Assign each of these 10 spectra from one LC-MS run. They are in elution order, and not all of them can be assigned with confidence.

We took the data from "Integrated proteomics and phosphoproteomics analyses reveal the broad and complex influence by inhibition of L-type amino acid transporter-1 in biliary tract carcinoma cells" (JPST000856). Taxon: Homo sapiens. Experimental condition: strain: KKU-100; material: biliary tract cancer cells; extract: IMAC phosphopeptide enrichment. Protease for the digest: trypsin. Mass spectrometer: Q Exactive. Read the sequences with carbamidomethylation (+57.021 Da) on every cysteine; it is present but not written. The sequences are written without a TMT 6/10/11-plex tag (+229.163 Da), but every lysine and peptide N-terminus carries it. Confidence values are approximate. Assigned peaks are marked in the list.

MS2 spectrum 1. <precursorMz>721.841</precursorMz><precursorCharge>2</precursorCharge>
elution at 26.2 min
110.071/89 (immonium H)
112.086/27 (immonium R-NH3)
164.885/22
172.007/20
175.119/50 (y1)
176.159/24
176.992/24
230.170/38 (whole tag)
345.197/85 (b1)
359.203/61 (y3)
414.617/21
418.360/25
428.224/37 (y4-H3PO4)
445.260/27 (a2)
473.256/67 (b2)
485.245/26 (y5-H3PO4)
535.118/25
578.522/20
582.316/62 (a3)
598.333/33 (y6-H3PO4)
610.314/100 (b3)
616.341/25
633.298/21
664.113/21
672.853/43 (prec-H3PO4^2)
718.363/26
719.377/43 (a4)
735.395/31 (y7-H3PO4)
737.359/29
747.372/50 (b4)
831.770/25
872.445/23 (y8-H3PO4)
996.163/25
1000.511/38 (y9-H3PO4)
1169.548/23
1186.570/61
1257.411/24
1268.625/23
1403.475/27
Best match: DQHHLGS(+79.97)PSR
P(correct): 0.98

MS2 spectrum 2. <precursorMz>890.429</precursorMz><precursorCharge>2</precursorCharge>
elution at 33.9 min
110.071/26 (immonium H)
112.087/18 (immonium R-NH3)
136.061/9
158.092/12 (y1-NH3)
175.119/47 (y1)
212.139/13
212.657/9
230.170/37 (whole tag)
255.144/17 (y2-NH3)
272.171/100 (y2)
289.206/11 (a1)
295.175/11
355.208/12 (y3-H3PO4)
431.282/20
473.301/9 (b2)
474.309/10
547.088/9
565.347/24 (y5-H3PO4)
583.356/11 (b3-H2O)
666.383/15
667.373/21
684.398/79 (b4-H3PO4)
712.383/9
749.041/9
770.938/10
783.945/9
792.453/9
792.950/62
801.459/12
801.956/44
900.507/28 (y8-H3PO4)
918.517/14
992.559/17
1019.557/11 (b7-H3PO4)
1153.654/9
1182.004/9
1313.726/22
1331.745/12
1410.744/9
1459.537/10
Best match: SRQT(+79.97)PTHPLT(+79.97)PR
P(correct): 0.90
Also possible: S(+79.97)RQTPTHPLT(+79.97)PR - 0.05

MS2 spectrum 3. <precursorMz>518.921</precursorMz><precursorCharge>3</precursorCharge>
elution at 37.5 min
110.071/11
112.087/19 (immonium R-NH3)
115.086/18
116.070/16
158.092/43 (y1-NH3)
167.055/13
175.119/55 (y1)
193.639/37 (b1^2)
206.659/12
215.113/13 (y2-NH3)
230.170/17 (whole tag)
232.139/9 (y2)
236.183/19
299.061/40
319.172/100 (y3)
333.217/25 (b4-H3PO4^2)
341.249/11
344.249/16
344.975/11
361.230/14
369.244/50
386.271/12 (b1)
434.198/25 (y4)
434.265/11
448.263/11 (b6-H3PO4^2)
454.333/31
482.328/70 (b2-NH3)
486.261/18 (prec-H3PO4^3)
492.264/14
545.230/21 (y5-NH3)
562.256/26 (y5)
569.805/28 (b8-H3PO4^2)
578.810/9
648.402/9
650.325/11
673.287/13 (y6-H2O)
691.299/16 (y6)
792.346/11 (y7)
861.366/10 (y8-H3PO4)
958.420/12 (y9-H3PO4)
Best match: RLPS(+79.97)TEQDSGR
P(correct): 0.99

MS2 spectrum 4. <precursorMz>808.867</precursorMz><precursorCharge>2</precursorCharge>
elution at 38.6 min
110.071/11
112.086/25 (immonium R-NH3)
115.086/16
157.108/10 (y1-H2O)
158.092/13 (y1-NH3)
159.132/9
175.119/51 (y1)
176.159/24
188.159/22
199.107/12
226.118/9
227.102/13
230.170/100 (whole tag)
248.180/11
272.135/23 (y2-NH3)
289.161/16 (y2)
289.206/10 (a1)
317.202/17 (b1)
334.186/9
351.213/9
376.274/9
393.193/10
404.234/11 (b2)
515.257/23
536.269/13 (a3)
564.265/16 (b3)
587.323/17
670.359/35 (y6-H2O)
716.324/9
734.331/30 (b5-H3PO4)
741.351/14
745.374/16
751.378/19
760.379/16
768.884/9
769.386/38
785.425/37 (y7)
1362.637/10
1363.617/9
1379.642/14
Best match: SSCST(+79.97)PLSQANR
P(correct): 0.80
Also possible: SSCS(+79.97)TPLSQANR - 0.20

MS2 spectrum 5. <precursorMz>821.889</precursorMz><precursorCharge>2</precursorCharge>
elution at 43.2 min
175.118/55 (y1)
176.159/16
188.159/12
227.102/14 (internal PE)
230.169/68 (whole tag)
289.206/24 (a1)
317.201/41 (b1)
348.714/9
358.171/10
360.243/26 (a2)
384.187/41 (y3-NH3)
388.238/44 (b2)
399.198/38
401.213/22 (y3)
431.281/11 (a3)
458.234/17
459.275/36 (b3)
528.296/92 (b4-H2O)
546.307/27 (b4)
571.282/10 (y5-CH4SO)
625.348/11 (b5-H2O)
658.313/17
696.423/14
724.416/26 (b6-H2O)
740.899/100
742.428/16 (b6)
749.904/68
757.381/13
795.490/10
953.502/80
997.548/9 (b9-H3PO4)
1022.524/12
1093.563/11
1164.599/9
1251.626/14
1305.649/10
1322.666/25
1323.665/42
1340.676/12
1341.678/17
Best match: SAASPVVS(+79.97)SM(+15.99)PER
P(correct): 0.70
Also possible: SAASPVVSS(+79.97)M(+15.99)PER - 0.25

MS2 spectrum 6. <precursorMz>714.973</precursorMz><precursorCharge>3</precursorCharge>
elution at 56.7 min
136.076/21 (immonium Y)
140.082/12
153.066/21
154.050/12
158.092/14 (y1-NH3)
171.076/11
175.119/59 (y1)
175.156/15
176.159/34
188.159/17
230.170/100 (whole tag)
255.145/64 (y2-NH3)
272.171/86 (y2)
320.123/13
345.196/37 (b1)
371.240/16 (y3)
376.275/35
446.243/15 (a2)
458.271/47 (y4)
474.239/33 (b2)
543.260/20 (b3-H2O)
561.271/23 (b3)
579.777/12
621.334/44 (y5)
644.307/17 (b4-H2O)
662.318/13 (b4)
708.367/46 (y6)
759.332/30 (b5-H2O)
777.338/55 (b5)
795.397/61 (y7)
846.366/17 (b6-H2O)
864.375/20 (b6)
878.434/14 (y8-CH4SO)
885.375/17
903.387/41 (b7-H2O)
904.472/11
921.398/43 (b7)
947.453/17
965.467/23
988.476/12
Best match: DESTDSGLS(+79.97)M(+15.99)SSYSVPR
P(correct): 0.98

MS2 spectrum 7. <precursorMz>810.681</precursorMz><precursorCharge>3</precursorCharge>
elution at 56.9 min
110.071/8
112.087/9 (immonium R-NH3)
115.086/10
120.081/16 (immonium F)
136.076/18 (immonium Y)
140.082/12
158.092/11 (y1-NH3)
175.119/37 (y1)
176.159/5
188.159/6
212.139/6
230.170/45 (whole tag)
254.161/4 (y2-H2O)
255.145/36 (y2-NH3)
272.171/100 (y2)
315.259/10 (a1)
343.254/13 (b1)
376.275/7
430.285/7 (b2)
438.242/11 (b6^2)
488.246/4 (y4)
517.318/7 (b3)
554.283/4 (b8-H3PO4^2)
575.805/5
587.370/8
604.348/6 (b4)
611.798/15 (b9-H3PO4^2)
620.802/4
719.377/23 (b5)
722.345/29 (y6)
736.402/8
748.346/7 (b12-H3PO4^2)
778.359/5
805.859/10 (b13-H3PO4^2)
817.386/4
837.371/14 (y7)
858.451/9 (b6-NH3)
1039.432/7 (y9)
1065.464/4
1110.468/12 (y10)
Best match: LSSSDRYS(+79.97)DASDDSFSEPR
P(correct): 0.99

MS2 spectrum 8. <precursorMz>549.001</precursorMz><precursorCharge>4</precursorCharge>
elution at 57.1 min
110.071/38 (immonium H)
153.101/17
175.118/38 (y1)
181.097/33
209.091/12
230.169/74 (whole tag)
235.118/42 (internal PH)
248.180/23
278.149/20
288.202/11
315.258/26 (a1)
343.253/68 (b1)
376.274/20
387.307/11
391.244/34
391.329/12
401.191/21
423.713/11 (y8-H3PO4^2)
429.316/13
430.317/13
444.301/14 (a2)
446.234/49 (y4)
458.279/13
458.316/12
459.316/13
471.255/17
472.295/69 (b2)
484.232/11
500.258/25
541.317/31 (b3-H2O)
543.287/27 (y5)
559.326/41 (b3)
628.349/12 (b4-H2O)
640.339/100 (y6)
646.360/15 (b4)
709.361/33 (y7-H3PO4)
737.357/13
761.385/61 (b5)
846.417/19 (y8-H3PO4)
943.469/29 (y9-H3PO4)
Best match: LESSDLT(+79.97)PPHS(+79.97)PPPSSR
P(correct): 0.99

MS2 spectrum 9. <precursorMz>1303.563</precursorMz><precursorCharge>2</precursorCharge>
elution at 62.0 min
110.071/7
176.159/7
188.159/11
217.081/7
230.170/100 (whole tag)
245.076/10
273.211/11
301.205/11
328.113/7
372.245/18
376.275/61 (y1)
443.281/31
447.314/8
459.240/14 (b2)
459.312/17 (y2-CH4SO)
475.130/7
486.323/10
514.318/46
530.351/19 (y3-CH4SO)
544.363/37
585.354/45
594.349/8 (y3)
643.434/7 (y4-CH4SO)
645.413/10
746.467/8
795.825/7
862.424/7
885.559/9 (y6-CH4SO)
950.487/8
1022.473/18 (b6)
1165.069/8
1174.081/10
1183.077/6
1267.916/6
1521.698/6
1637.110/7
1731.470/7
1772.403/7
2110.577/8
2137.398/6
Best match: NDREYDS(+79.97)GDT(+79.97)DEIIAM(+15.99)K
P(correct): 0.85

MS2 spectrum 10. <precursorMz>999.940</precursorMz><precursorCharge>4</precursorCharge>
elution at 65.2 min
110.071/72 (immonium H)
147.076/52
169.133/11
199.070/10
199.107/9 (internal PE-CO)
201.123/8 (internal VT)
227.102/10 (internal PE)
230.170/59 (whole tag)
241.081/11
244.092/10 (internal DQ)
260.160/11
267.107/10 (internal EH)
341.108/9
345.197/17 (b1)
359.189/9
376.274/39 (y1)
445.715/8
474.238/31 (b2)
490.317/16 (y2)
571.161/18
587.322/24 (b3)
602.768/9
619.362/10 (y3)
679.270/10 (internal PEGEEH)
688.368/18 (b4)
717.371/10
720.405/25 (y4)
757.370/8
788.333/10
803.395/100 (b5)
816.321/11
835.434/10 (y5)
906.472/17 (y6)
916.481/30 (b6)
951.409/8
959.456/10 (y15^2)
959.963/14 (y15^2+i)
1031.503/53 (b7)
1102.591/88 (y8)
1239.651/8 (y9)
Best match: DELTDLDQS(+79.97)NVTEET(+79.97)PEGEEHHPVADTENK
P(correct): 0.55
Also possible: DELTDLDQSNVT(+79.97)EET(+79.97)PEGEEHHPVADTENK - 0.30; DELTDLDQS(+79.97)NVT(+79.97)EETPEGEEHHPVADTENK - 0.15